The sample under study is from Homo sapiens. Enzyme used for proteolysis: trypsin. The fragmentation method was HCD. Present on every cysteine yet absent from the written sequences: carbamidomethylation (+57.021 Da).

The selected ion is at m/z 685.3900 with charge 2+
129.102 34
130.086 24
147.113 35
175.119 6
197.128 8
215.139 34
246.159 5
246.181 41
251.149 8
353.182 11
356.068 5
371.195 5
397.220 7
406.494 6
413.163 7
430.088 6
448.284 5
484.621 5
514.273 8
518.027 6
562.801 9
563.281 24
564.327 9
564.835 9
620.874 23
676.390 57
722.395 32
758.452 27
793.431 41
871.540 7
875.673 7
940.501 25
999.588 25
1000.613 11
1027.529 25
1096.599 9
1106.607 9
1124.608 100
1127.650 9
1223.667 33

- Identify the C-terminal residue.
  It is lysine (K).

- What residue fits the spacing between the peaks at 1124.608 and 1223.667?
  The observed gap, 99.059, agrees with the residue mass of valine (V), 99.068.

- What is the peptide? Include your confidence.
  ELQQIRINEVK
How sure: 0.99

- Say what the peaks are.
  y(1)-H2O at 129.102, y(1)-NH3 at 130.086, y(1) at 147.113, a(2) at 215.139, y(2) at 246.181, b(3)-H2O at 353.182, b(3) at 371.195, b(9) 2+ at 562.801, y(9) 2+ at 564.327, y(10) 2+ at 620.874, p-H2O 2+ at 676.390, y(6) at 758.452, y(7) at 871.540, y(8) at 999.588, b(9)-H2O at 1106.607, b(9) at 1124.608, y(9) at 1127.650, b(10) at 1223.667

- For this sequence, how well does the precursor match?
  m/z (calc) = 685.3935; error = -5.2 ppm.